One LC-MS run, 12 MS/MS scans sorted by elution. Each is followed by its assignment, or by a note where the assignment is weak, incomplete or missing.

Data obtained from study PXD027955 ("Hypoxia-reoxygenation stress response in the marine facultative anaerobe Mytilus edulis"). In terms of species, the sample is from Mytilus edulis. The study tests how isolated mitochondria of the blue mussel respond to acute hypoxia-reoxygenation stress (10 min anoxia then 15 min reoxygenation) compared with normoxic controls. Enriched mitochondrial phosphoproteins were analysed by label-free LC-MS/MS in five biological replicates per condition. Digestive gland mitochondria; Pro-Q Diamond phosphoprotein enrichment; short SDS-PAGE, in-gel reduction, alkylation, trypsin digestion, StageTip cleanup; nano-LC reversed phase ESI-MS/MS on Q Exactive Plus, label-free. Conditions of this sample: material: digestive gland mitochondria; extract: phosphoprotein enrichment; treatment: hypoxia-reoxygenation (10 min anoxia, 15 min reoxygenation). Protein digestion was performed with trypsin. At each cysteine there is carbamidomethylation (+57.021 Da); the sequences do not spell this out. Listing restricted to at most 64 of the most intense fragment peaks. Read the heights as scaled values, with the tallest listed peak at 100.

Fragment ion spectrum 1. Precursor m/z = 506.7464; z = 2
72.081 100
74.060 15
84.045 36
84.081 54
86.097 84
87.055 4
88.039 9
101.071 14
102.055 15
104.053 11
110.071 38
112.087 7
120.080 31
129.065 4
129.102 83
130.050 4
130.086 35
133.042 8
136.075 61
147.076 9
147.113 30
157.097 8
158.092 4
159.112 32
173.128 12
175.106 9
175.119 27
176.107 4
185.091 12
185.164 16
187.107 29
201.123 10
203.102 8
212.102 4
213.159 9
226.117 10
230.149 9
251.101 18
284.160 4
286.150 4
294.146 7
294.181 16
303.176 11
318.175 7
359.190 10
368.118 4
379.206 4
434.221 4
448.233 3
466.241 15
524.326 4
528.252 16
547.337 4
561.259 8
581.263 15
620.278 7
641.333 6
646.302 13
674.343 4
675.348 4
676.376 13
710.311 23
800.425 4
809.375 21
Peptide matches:
1) TTVEDYAGR selected as M+1 0.90
Observed mass: 1011.478 Da (M+1 peak)
Order not fixed by the main ion series: A7-G8
Matched peaks:
72.081 100 imm. V
74.060 15 a1
84.045 36 imm. E-H2O
84.081 54 ?
86.097 84 ?
87.055 4 ?
88.039 9 imm. D
101.071 14 ?
102.055 15 imm. E
104.053 11 ?
110.071 38 ?
112.087 7 imm. R-NH3
120.080 31 ?
129.065 4 ?
129.102 83 ?
130.050 4 ?
130.086 35 ?
133.042 8 ?
136.075 61 imm. Y
147.076 9 ?
147.113 30 ?
157.097 8 ?
158.092 4 y1-NH3
159.112 32 ?
173.128 12 ?
175.106 9 a2
175.119 27 y1
176.107 4 ?
185.091 12 b2-H2O
185.164 16 ?
187.107 29 ?
201.123 10 ?
203.102 8 b2
212.102 4 ?
213.159 9 ?
226.117 10 ?
230.149 9 ?
251.101 18 ?
284.160 4 b3-H2O
286.150 4 y3-NH3
294.146 7 ?
294.181 16 ?
303.176 11 y3
318.175 7 ?
359.190 10 ?
368.118 4 ?
379.206 4 ?
434.221 4 ?
448.233 3 ?
466.241 15 y4
524.326 4 ?
528.252 16 ?
547.337 4 ?
561.259 8 ?
581.263 15 y5
620.278 7 ?
641.333 6 ?
646.302 13 ?
674.343 4 ?
675.348 4 ?
676.376 13 ?
710.311 23 y6
800.425 4 ?
809.375 21 y7

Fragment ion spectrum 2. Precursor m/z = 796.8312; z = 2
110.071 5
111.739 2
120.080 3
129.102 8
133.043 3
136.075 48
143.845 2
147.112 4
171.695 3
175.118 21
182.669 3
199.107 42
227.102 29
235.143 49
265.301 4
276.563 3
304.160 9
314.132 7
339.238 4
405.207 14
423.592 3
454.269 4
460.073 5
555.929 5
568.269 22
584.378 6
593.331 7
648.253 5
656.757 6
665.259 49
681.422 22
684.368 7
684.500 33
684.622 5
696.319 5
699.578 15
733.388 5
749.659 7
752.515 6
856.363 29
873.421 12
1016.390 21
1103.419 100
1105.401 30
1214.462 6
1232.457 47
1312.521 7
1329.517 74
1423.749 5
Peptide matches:
1) YVPESCCQYTER selected as M+1 0.99
Observed mass: 1591.648 Da (M+1 peak)
Order not fixed by the main ion series: Y1-V2
Matched peaks:
110.071 5 ?
111.739 2 ?
120.080 3 ?
129.102 8 ?
133.043 3 imm. C(cam)
136.075 48 imm. Y
143.845 2 ?
147.112 4 ?
171.695 3 ?
175.118 21 y1
182.669 3 ?
199.107 42 internal PE-CO
227.102 29 internal PE
235.143 49 a2
265.301 4 ?
276.563 3 ?
304.160 9 y2
314.132 7 internal PES
339.238 4 ?
405.207 14 y3
423.592 3 ?
454.269 4 ?
460.073 5 ?
555.929 5 ?
568.269 22 y4
584.378 6 ?
593.331 7 ?
648.253 5 ?
656.757 6 ?
665.259 49 y10²⁺
681.422 22 ?
684.368 7 ?
684.500 33 ?
684.622 5 ?
696.319 5 y5
699.578 15 ?
733.388 5 ?
749.659 7 ?
752.515 6 ?
856.363 29 y6
873.421 12 ?
1016.390 21 y7
1103.419 100 y8
1105.401 30 ?
1214.462 6 y9-H2O
1232.457 47 y9
1312.521 7 ?
1329.517 74 y10
1423.749 5 ?

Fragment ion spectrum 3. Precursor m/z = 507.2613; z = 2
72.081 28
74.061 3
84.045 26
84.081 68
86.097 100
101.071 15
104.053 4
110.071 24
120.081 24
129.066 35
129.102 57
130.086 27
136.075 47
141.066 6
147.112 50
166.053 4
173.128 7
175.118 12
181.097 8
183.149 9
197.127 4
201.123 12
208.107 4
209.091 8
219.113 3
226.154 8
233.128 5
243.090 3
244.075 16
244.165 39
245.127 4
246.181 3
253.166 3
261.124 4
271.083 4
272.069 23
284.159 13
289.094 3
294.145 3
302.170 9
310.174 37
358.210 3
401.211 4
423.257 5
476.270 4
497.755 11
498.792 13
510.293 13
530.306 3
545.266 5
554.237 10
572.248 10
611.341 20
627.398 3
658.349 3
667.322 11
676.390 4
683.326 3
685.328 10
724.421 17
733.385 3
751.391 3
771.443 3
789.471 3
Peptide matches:
1) QCLTSLYK selected as M+1 0.99
Observed mass: 1012.508 Da (M+1 peak)
Order not fixed by the main ion series: Q1-C2
Matched peaks:
72.081 28 ?
74.061 3 imm. T
84.045 26 imm. Q-NH3
84.081 68 imm. K-NH3
86.097 100 imm. L/I
101.071 15 a1
104.053 4 ?
110.071 24 ?
120.081 24 ?
129.066 35 ?
129.102 57 y1-H2O
130.086 27 y1-NH3
136.075 47 imm. Y
141.066 6 ?
147.112 50 y1
166.053 4 ?
173.128 7 internal SL-CO
175.118 12 ?
181.097 8 ?
183.149 9 ?
197.127 4 ?
201.123 12 internal SL
208.107 4 ?
209.091 8 ?
219.113 3 ?
226.154 8 ?
233.128 5 ?
243.090 3 ?
244.075 16 ?
244.165 39 ?
245.127 4 ?
246.181 3 ?
253.166 3 ?
261.124 4 ?
271.083 4 b2-H2O
272.069 23 b2-NH3
284.159 13 internal LTS-H2O
289.094 3 b2
294.145 3 ?
302.170 9 internal LTS
310.174 37 y2
358.210 3 ?
401.211 4 ?
423.257 5 y3
476.270 4 ?
497.755 11 p-H2O²⁺
498.792 13 ?
510.293 13 y4
530.306 3 ?
545.266 5 ?
554.237 10 ?
572.248 10 b5-H2O
611.341 20 y5
627.398 3 ?
658.349 3 ?
667.322 11 ?
676.390 4 ?
683.326 3 ?
685.328 10 b6-H2O
724.421 17 y6
733.385 3 ?
751.391 3 ?
771.443 3 ?
789.471 3 ?

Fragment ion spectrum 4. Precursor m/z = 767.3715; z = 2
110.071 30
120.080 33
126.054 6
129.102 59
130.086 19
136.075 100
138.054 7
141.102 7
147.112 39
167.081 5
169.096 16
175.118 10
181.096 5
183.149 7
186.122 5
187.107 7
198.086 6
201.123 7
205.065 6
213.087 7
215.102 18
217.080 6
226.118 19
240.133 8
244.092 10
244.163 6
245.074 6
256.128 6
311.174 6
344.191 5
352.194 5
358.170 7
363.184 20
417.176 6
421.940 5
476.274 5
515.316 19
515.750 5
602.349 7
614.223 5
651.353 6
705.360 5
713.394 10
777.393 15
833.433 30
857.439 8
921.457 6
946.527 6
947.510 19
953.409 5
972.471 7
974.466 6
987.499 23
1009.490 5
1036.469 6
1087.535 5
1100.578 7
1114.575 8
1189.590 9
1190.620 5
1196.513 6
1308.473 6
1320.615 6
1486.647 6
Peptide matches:
1) VDENEITQQISEK selected as M+1 0.80
2) VDEN(+0.98)EITQQISEK 0.15
Observed mass: 1532.728 Da (M+1 peak)
Matched peaks (top candidate):
110.071 30 ?
120.080 33 ?
126.054 6 ?
129.102 59 y1-H2O
130.086 19 y1-NH3
136.075 100 ?
138.054 7 ?
141.102 7 ?
147.112 39 y1
167.081 5 ?
169.096 16 ?
175.118 10 ?
181.096 5 ?
183.149 7 ?
186.122 5 ?
187.107 7 a2
198.086 6 ?
201.123 7 ?
205.065 6 ?
213.087 7 ?
215.102 18 b2
217.080 6 ?
226.118 19 ?
240.133 8 ?
244.092 10 ?
244.163 6 ?
245.074 6 ?
256.128 6 ?
311.174 6 ?
344.191 5 ?
352.194 5 ?
358.170 7 ?
363.184 20 y3
417.176 6 ?
421.940 5 ?
476.274 5 y4
515.316 19 ?
515.750 5 ?
602.349 7 ?
614.223 5 ?
651.353 6 ?
705.360 5 ?
713.394 10 ?
777.393 15 ?
833.433 30 y7
857.439 8 ?
921.457 6 ?
946.527 6 y8
947.510 19 ?
953.409 5 ?
972.471 7 ?
974.466 6 ?
987.499 23 ?
1009.490 5 ?
1036.469 6 ?
1087.535 5 ?
1100.578 7 ?
1114.575 8 ?
1189.590 9 y10
1190.620 5 ?
1196.513 6 ?
1308.473 6 ?
1320.615 6 ?
1486.647 6 ?

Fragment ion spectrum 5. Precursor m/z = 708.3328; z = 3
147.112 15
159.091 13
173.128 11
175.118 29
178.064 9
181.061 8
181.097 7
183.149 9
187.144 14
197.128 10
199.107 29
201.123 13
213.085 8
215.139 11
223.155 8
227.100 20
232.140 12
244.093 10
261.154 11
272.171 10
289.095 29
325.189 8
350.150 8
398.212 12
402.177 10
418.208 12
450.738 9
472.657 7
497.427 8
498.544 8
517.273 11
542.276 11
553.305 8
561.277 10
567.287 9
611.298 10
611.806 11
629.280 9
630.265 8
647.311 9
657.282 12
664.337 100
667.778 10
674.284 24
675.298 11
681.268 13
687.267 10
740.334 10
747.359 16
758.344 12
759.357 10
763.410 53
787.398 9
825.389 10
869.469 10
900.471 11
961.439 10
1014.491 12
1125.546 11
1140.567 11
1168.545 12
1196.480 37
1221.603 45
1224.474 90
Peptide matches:
1) CQITGNPEPTYLWYHNK selected as M+2 0.95
Observed mass: 2121.977 Da (M+2 peak)
Order not fixed by the main ion series: C1-Q2, T4-N6, P7-E8, P9-L12
Matched peaks:
147.112 15 y1
159.091 13 imm. W
173.128 11 ?
175.118 29 ?
178.064 9 ?
181.061 8 ?
181.097 7 ?
183.149 9 ?
187.144 14 ?
197.128 10 ?
199.107 29 ?
201.123 13 ?
213.085 8 ?
215.139 11 ?
223.155 8 ?
227.100 20 ?
232.140 12 ?
244.093 10 ?
261.154 11 y2
272.171 10 ?
289.095 29 b2
325.189 8 ?
350.150 8 ?
398.212 12 y3
402.177 10 b3
418.208 12 ?
450.738 9 ?
472.657 7 ?
497.427 8 ?
498.544 8 ?
517.273 11 ?
542.276 11 ?
553.305 8 ?
561.277 10 y4
567.287 9 ?
611.298 10 y9²⁺
611.806 11 ?
629.280 9 ?
630.265 8 ?
647.311 9 ?
657.282 12 ?
664.337 100 ?
667.778 10 ?
674.284 24 b6
675.298 11 ?
681.268 13 ?
687.267 10 ?
740.334 10 ?
747.359 16 y5
758.344 12 ?
759.357 10 ?
763.410 53 ?
787.398 9 ?
825.389 10 ?
869.469 10 ?
900.471 11 ?
961.439 10 ?
1014.491 12 ?
1125.546 11 ?
1140.567 11 ?
1168.545 12 ?
1196.480 37 ?
1221.603 45 y9
1224.474 90 ?

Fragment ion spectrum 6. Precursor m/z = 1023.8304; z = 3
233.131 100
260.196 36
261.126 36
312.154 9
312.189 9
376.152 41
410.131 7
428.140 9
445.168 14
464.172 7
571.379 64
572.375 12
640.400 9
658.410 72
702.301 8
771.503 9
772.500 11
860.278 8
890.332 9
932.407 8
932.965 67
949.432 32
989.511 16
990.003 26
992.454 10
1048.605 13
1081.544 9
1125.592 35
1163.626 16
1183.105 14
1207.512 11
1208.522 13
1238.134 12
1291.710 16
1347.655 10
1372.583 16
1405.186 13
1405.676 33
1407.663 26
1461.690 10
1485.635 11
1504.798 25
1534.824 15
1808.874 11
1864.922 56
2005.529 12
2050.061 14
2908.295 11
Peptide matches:
1) M(+15.99)IDSNQDSIAIGGDTNEKDNYISPTILK selected as M+1 0.40
2) M(+15.99)IDSN(+0.98)QDSIAIGGDTNEKDNYISPTILK 0.10
Observed mass: 3068.469 Da (M+1 peak)
Matched peaks (top candidate):
233.131 100 a2
260.196 36 y2
261.126 36 b2
312.154 9 b3-CH4SO
312.189 9 internal PTI
376.152 41 b3
410.131 7 ?
428.140 9 ?
445.168 14 b4-H2O
464.172 7 ?
571.379 64 y5
572.375 12 ?
640.400 9 y6-H2O
658.410 72 y6
702.301 8 ?
771.503 9 y7
772.500 11 y7 M+1
860.278 8 ?
890.332 9 ?
932.407 8 ?
932.965 67 y17²⁺
949.432 32 ?
989.511 16 y18²⁺
990.003 26 ?
992.454 10 ?
1048.605 13 y9
1081.544 9 ?
1125.592 35 ?
1163.626 16 y10
1183.105 14 ?
1207.512 11 ?
1208.522 13 ?
1238.134 12 ?
1291.710 16 y11
1347.655 10 ?
1372.583 16 ?
1405.186 13 ?
1405.676 33 ?
1407.663 26 ?
1461.690 10 b27²⁺
1485.635 11 ?
1504.798 25 ?
1534.824 15 ?
1808.874 11 ?
1864.922 56 y17
2005.529 12 ?
2050.061 14 ?
2908.295 11 ?

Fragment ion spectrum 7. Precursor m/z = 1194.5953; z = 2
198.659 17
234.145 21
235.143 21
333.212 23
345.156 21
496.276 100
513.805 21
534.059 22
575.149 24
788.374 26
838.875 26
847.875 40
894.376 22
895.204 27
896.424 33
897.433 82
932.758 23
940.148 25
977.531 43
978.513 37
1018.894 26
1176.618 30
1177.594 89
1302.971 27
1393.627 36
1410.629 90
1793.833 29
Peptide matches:
1) MVNAPVFHVNADDPDAVVYVSK selected as M+1 0.55
Observed mass: 2387.176 Da (M+1 peak)
Matched peaks:
198.659 17 ?
234.145 21 y2
235.143 21 ?
333.212 23 y3
345.156 21 b3
496.276 100 y4
513.805 21 ?
534.059 22 ?
575.149 24 ?
788.374 26 ?
838.875 26 b16-NH3²⁺
847.875 40 ?
894.376 22 ?
895.204 27 ?
896.424 33 ?
897.433 82 ?
932.758 23 ?
940.148 25 ?
977.531 43 y9
978.513 37 ?
1018.894 26 ?
1176.618 30 ?
1177.594 89 ?
1302.971 27 ?
1393.627 36 b13-NH3
1410.629 90 b13
1793.833 29 ?

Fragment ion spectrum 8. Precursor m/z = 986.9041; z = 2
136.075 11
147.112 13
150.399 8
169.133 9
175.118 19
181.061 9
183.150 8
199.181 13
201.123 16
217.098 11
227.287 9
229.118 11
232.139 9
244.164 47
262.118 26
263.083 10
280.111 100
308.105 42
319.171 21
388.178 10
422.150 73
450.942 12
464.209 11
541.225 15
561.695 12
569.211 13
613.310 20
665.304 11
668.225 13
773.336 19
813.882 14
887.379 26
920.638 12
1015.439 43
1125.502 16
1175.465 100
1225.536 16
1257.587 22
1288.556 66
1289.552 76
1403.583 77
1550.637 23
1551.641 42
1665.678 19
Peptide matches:
1) CFNFDICQNCFFSGR selected as M+1 0.99
Observed mass: 1971.794 Da (M+1 peak)
Order not fixed by the main ion series: C1-F2
Matched peaks:
136.075 11 ?
147.112 13 ?
150.399 8 ?
169.133 9 ?
175.118 19 y1
181.061 9 ?
183.150 8 ?
199.181 13 ?
201.123 16 internal DI-CO
217.098 11 ?
227.287 9 ?
229.118 11 internal DI
232.139 9 y2
244.164 47 ?
262.118 26 internal FN
263.083 10 ?
280.111 100 a2
308.105 42 b2
319.171 21 y3
388.178 10 ?
422.150 73 b3
450.942 12 ?
464.209 11 ?
541.225 15 a4
561.695 12 ?
569.211 13 b4
613.310 20 y5
665.304 11 ?
668.225 13 ?
773.336 19 y6
813.882 14 ?
887.379 26 y7
920.638 12 ?
1015.439 43 y8
1125.502 16 ?
1175.465 100 y9
1225.536 16 ?
1257.587 22 ?
1288.556 66 y10
1289.552 76 y10 M+1
1403.583 77 y11
1550.637 23 y12
1551.641 42 y12 M+1
1665.678 19 ?

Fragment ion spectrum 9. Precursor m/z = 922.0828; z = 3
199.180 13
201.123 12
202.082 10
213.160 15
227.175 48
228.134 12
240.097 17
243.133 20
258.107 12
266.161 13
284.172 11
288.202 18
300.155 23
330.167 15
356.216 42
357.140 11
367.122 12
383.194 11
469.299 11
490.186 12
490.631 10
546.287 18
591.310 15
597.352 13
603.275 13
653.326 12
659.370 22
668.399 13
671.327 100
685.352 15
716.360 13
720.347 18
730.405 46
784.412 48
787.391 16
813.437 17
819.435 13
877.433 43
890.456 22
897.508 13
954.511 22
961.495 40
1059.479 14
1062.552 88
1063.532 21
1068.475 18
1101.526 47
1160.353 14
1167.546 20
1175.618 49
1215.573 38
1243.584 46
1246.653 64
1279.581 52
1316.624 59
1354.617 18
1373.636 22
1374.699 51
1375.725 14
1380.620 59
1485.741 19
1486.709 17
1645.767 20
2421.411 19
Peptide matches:
1) DAITDLSADSECLECEGLIGCVAHK selected as M+1 0.90
Observed mass: 2763.227 Da (M+1 peak)
Order not fixed by the main ion series: D1-I3, T4-S7, D9-E11, L13-E14, C15-E16, G20-A23, H24-K25
Matched peaks:
199.180 13 ?
201.123 12 ?
202.082 10 ?
213.160 15 ?
227.175 48 ?
228.134 12 ?
240.097 17 ?
243.133 20 ?
258.107 12 ?
266.161 13 y2-H2O
284.172 11 y2
288.202 18 ?
300.155 23 b3
330.167 15 internal ITD
356.216 42 ?
357.140 11 ?
367.122 12 ?
383.194 11 b4-H2O
469.299 11 ?
490.186 12 ?
490.631 10 ?
546.287 18 ?
591.310 15 ?
597.352 13 ?
603.275 13 ?
653.326 12 ?
659.370 22 ?
668.399 13 ?
671.327 100 y6
685.352 15 ?
716.360 13 b7
720.347 18 ?
730.405 46 ?
784.412 48 y7
787.391 16 b8
813.437 17 ?
819.435 13 ?
877.433 43 ?
890.456 22 ?
897.508 13 y8
954.511 22 y9
961.495 40 ?
1059.479 14 ?
1062.552 88 ?
1063.532 21 ?
1068.475 18 ?
1101.526 47 ?
1160.353 14 ?
1167.546 20 ?
1175.618 49 ?
1215.573 38 ?
1243.584 46 y11
1246.653 64 ?
1279.581 52 ?
1316.624 59 ?
1354.617 18 y12-H2O
1373.636 22 ?
1374.699 51 ?
1375.725 14 ?
1380.620 59 ?
1485.741 19 y13
1486.709 17 ?
1645.767 20 y14
2421.411 19 ?

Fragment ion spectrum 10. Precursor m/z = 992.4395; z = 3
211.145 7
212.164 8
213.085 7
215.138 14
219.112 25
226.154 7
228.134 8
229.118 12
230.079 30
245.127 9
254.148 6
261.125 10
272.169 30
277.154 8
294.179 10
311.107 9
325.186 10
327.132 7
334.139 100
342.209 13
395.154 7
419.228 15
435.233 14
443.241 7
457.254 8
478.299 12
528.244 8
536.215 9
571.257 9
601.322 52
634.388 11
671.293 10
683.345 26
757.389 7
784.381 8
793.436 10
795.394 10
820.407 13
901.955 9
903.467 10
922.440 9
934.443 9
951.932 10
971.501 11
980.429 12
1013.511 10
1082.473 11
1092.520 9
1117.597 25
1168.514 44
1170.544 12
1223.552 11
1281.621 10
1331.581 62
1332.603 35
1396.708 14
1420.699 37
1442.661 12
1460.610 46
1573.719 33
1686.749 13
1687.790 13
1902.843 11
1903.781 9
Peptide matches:
1) FADIYM(+15.99)SDITDLLEYSTCHTFYPR selected as M+1 0.90
Observed mass: 2974.297 Da (M+1 peak)
Order not fixed by the main ion series: F1-A2, I4-I9, T10-L12, S16-T17, T20-F21, P23-R24
Matched peaks:
211.145 7 ?
212.164 8 ?
213.085 7 ?
215.138 14 internal IT
219.112 25 b2
226.154 7 ?
228.134 8 ?
229.118 12 internal DI
230.079 30 ?
245.127 9 ?
254.148 6 ?
261.125 10 ?
272.169 30 y2
277.154 8 internal IY
294.179 10 ?
311.107 9 internal YM(+15.99)
325.186 10 ?
327.132 7 ?
334.139 100 b3
342.209 13 ?
395.154 7 ?
419.228 15 ?
435.233 14 y3
443.241 7 ?
457.254 8 ?
478.299 12 ?
528.244 8 ?
536.215 9 ?
571.257 9 ?
601.322 52 ?
634.388 11 ?
671.293 10 ?
683.345 26 y5
757.389 7 ?
784.381 8 ?
793.436 10 ?
795.394 10 ?
820.407 13 y6
901.955 9 ?
903.467 10 ?
922.440 9 ?
934.443 9 ?
951.932 10 y15²⁺
971.501 11 ?
980.429 12 y7
1013.511 10 ?
1082.473 11 ?
1092.520 9 ?
1117.597 25 ?
1168.514 44 y9
1170.544 12 ?
1223.552 11 ?
1281.621 10 ?
1331.581 62 y10
1332.603 35 ?
1396.708 14 ?
1420.699 37 ?
1442.661 12 ?
1460.610 46 y11
1573.719 33 y12
1686.749 13 ?
1687.790 13 ?
1902.843 11 y15
1903.781 9 ?

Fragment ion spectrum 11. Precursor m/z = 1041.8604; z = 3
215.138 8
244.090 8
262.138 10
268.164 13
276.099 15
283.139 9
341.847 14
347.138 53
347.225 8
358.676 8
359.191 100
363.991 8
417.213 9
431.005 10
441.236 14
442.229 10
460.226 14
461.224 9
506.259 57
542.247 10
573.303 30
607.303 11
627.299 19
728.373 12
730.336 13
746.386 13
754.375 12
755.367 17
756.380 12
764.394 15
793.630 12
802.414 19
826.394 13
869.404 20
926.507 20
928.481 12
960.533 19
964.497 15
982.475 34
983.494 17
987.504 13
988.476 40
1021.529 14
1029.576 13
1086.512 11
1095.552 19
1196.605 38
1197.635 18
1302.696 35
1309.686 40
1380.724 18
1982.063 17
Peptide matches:
1) M(+15.99)QALLQTWPTLEADQALTLLDFTFPDK selected as M+1 0.90
2) M(+15.99)QALLQTWPTLEADQ(+0.98)ALTLLDFTFPDK 0.10
Observed mass: 3122.559 Da (M+1 peak)
Order not fixed by the main ion series: M1-Q2, Q6-T7, P9-Q15, D26-K27
Matched peaks (top candidate):
215.138 8 internal TL
244.090 8 internal DQ
262.138 10 y2
268.164 13 ?
276.099 15 b2
283.139 9 b3-CH4SO
341.847 14 ?
347.138 53 b3
347.225 8 ?
358.676 8 ?
359.191 100 y3
363.991 8 ?
417.213 9 ?
431.005 10 ?
441.236 14 ?
442.229 10 ?
460.226 14 b4
461.224 9 ?
506.259 57 y4
542.247 10 ?
573.303 30 b5
607.303 11 y5
627.299 19 ?
728.373 12 ?
730.336 13 ?
746.386 13 y13-NH3²⁺
754.375 12 y6
755.367 17 ?
756.380 12 ?
764.394 15 ?
793.630 12 ?
802.414 19 b7
826.394 13 ?
869.404 20 y7
926.507 20 ?
928.481 12 ?
960.533 19 ?
964.497 15 ?
982.475 34 y8
983.494 17 ?
987.504 13 ?
988.476 40 b8
1021.529 14 ?
1029.576 13 ?
1086.512 11 ?
1095.552 19 y9
1196.605 38 y10
1197.635 18 ?
1302.696 35 ?
1309.686 40 y11
1380.724 18 y12
1982.063 17 ?

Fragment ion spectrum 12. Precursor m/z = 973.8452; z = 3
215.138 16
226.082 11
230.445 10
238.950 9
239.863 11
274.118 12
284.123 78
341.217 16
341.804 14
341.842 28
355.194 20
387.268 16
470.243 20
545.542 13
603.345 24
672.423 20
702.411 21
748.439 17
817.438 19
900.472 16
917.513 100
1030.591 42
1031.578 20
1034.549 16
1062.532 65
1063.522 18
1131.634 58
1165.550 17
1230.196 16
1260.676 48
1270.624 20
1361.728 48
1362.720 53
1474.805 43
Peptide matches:
1) LCTILM(+15.99)ASGVPADVLTETINTVSEVIR selected as M+1 0.90
Observed mass: 2918.514 Da (M+1 peak)
Order not fixed by the main ion series: L1-C2, T3-V10, P11-V14, N20-T21, S23-E24, V25-R27
Matched peaks:
215.138 16 internal TI
226.082 11 ?
230.445 10 ?
238.950 9 ?
239.863 11 ?
274.118 12 b2
284.123 78 internal PAD
341.217 16 ?
341.804 14 ?
341.842 28 ?
355.194 20 ?
387.268 16 y3
470.243 20 b4-H2O
545.542 13 ?
603.345 24 y5
672.423 20 ?
702.411 21 y6
748.439 17 ?
817.438 19 ?
900.472 16 y8-NH3
917.513 100 y8
1030.591 42 y9
1031.578 20 ?
1034.549 16 ?
1062.532 65 b10
1063.522 18 ?
1131.634 58 y10
1165.550 17 ?
1230.196 16 ?
1260.676 48 y11
1270.624 20 ?
1361.728 48 y12
1362.720 53 y12 M+1
1474.805 43 y13